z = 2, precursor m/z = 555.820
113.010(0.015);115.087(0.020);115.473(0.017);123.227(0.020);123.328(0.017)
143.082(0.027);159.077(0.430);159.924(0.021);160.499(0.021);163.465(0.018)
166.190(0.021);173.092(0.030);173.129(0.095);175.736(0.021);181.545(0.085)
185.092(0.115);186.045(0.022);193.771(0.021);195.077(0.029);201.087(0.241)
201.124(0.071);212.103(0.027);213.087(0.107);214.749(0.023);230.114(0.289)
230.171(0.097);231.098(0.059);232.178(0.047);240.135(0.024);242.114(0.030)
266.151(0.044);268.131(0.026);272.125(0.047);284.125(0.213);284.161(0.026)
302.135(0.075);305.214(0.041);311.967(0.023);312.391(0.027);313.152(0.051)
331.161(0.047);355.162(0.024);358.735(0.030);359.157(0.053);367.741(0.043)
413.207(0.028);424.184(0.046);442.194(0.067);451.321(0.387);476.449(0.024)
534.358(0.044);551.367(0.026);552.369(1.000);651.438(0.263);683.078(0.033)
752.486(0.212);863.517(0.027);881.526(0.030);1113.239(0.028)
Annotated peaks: 451.321 is y1, 552.369 is y2, 651.438 is y3, 752.486 is y4, 881.526 is y5, 159.077 is b2, 230.114 is b3, 359.157 is b4, 534.358 is y2-H2O, 367.741 is y4-H2O++, 863.517 is y5-H2O, 212.103 is b3-H2O, 442.194 is b5-H2O, 331.161 is a4, 115.087 is internal-AA-CO, 143.082 is internal-AA, 173.092 is internal-AE-CO, 173.129 is internal-TV-CO, 201.087 is internal-AE, 201.124 is internal-TV, 213.087 is internal-ET-H2O, 231.098 is internal-ET, 272.125 is internal-AAE, 284.125 is internal-AET-H2O, 302.135 is internal-AET, 305.214 is intact tag
Candidates, best first:
#1 SAAETVTK[TMTpro], 0.99
Mods: a TMTpro tag on K8
Elemental formula: C41[13C]7H84N10[15N]2O17
Theoretical neutral mass: 1109.6253 Da
Matched intensity: 78%
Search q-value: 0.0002
Observed mass: 1109.625 Da
Order not fixed by the main ion series: S1-A2

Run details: Sample source (organism): Mus musculus. Digestion of the proteins employed trypsin. The instrument in this experiment was Orbitrap Fusion.